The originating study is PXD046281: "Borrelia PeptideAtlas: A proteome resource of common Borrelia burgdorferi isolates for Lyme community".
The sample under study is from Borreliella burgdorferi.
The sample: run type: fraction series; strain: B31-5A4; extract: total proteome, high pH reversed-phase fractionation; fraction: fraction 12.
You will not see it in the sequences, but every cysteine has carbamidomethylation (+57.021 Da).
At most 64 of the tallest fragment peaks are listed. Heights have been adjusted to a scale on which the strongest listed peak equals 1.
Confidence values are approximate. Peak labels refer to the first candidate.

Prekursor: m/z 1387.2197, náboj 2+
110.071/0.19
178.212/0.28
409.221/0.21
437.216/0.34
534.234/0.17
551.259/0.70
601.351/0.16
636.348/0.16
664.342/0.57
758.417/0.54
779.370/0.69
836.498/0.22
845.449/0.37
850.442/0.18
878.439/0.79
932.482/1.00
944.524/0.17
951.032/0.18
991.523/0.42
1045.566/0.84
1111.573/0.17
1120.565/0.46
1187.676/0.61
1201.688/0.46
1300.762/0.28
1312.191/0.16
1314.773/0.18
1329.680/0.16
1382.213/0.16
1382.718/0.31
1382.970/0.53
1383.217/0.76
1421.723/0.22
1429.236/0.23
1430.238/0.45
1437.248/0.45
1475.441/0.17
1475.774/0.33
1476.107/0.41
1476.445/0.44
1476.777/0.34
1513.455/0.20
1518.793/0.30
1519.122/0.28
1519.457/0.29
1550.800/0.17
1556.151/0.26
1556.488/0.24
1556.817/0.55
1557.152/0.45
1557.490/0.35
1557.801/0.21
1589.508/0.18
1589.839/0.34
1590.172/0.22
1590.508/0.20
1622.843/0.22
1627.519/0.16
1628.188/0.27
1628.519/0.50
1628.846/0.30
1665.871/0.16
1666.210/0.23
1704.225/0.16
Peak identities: no ion series assigned
Best match: unidentified
Observed mass: 2772.425 Da